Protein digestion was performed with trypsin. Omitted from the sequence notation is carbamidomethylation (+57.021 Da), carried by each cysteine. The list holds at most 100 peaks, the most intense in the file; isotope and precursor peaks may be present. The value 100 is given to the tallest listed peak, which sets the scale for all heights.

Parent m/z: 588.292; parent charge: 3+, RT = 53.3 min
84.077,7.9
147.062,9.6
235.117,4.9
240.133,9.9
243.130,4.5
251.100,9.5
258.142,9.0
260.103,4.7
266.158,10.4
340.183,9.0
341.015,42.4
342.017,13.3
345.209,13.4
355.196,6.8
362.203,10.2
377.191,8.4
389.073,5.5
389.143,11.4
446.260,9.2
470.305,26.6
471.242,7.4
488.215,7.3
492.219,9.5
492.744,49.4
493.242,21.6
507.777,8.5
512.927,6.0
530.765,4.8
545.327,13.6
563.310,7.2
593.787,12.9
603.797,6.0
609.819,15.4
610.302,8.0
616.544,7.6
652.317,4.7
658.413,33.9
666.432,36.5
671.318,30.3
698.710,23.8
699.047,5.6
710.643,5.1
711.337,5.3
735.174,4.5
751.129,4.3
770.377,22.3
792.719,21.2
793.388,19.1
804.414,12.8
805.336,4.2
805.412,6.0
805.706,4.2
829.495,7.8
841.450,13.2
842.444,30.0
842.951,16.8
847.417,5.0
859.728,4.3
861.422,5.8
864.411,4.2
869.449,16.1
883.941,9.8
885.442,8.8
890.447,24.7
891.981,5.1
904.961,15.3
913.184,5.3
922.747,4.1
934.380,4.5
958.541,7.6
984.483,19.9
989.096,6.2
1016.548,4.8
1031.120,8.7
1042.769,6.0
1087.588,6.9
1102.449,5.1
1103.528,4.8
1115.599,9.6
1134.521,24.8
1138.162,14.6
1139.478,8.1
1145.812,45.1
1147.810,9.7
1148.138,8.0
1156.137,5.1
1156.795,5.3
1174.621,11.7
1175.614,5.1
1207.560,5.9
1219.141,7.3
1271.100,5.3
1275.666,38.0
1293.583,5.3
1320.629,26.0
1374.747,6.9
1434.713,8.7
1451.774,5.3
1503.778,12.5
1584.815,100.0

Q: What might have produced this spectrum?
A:
#1 VCEVTSEEYPVPVVR (high, 99%)

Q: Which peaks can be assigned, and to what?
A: 1275.666: y11, 666.432: y6, 470.305: y4, 1503.778: y13, 1174.621: y10, 389.143: b3, 829.495: y7, 958.541: y8, 488.215: b4, 1374.747: y12, 1087.588: y9, 1293.583: b11, 260.103: b2, 934.380: b8, 805.336: b7

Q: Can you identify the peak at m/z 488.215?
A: The ion at m/z 488.215 is b4, corresponding to the first 4 residues (VCEV), charge 1+.

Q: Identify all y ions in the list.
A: y4, y6, y7, y8, y9, y10, y11, y12 and y13.

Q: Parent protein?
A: Transketolase subunit B (CPM_0839, A0A1R4A6W1), residues 259 to 273; the same sequence is also encoded elsewhere (other genes: 1).

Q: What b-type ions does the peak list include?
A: b2, b3, b4, b7, b8 and b11.